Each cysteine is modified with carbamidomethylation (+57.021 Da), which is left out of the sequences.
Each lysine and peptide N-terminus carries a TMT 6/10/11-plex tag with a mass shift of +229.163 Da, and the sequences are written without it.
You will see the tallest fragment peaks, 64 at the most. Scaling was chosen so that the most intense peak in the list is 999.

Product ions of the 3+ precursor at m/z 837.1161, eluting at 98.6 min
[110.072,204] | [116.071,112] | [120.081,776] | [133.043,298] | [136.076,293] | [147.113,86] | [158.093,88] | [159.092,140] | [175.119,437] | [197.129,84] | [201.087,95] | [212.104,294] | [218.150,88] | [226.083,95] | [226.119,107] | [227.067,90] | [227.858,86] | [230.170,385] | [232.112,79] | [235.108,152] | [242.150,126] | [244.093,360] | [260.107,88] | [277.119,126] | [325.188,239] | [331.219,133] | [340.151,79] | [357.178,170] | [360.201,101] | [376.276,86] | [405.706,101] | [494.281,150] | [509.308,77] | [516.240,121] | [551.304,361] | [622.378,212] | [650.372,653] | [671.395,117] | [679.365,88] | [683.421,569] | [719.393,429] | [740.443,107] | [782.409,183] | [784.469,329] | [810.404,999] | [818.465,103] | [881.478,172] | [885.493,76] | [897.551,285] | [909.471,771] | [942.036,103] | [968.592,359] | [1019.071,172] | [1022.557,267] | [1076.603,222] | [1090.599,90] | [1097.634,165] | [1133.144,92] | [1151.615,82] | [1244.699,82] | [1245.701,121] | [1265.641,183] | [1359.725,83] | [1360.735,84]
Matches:
- TYGVCVLQDFEALTPNLLAR (prob. 0.99)
Modified residues: only the fixed ones | Elemental formula: C110[13C]4H182N27[15N]O33S | Calculated monoisotopic mass: 2508.3249 Da | Precursor mass error: +0.6 ppm | Matched intensity: 75% | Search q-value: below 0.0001 | Protein: RNA cytidine acetyltransferase (l(1)G0020, Q9W3C1) | Residues: 114-133 | Taxon: Drosophila melanogaster | Order taken from the database: P15-A19
Labelled peaks: b5 at 810.404, immonium F at 120.081, b6 at 909.471, b4 at 650.372, y6 at 683.421, y1 at 175.119, intact tag at 230.170, b3 at 551.304, int QD at 244.093, y9 at 968.592, y7 at 784.469, immonium C(cam) at 133.043, int PN at 212.104, immonium Y at 136.076, y8 at 897.551, b7 at 1022.557, int PNL at 325.188, a4 at 622.378, a5 at 782.409, b9 at 1265.641, a6 at 881.478, int LQD at 357.178, y10 at 1097.634, b2 at 494.281, b1 at 331.219, int LQ at 242.150, int FE at 277.119, y11 isotope at 1245.701, int EA at 201.087, int VC at 260.107, y1-NH3 at 158.093, y12 isotope at 1360.735, y12 at 1359.725, y11 at 1244.699, int VC-CO at 232.112, int PNLLA at 509.308

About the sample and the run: The sample was taken from Drosophila melanogaster. Experimental condition: extract: iPOND streptavidin pull-down of EdU-labelled nascent chromatin; multiplexed conditions: EdU pulse and thymidine chase replicates. Proteins were cut into peptides with trypsin. Fragmentation = HCD.